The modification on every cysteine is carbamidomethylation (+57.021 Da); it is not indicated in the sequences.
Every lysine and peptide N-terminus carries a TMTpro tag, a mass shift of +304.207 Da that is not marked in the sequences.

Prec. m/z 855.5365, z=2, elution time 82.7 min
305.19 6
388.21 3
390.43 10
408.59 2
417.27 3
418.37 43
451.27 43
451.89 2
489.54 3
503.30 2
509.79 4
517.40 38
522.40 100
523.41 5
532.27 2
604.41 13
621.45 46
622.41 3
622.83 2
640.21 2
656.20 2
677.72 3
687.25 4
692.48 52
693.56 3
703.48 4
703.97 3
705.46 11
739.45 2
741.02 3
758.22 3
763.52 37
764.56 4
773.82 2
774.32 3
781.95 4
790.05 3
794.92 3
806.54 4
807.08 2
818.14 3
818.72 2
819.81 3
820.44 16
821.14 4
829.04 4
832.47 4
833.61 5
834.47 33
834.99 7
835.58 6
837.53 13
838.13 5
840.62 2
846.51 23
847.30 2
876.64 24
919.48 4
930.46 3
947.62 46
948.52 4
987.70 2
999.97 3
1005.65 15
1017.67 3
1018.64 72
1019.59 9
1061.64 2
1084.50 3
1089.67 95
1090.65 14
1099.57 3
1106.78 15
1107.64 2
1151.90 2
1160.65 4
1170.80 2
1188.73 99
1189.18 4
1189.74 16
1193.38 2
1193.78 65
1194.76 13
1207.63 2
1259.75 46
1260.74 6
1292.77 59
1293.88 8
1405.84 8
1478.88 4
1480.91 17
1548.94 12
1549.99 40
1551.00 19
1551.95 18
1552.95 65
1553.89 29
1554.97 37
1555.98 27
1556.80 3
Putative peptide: LVSTELAAVAK (99%)
PTMs: only the fixed ones | Backbone bonds with an ion: 10 of 10 | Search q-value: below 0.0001 | Protein match: DNA topoisomerase (ATP-hydrolyzing) (KY5_5972c, A0A291QGQ2) | Protein positions: 479-489 | Protein's organism: Streptomyces formicae | Precursor neutral mass: 1709.058 Da | Order taken from the database: none
Peaks accounted for: 390.43: a1, 418.37: b1, 451.27: y1, 489.54: a2, 503.30: y7^2+, 517.40: b2, 522.40: y2, 523.41: y2 isotope, 604.41: b3, 621.45: y3, 622.41: y3 isotope, 692.48: y4, 693.56: y4 isotope, 705.46: b4, 763.52: y5, 764.56: y5 isotope, 806.54: a5, 834.47: b5, 846.51: prec-H2O^2+, 876.64: y6, 947.62: b6, 948.52: b6 isotope, 987.70: y7-H2O, 1005.65: y7, 1018.64: b7, 1019.59: b7 isotope, 1061.64: a8, 1089.67: b8, 1090.65: b8 isotope, 1106.78: y8, 1107.64: y8 isotope, 1170.80: b9-H2O, 1188.73: b9, 1193.78: y9, 1194.76: y9 isotope, 1259.75: b10, 1260.74: b10 isotope, 1292.77: y10, 1293.88: y10 isotope

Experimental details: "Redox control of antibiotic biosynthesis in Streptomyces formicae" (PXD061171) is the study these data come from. Organism(s): Streptomyces formicae. Sample conditions: material: whole-cell biomass; medium: SFM agar; time: 5 days growth. Digestion: trypsin. The mass spectrometer used was Orbitrap Eclipse, with CID as the fragmentation method. Expect fragment mass errors of up to 0.5 m/z.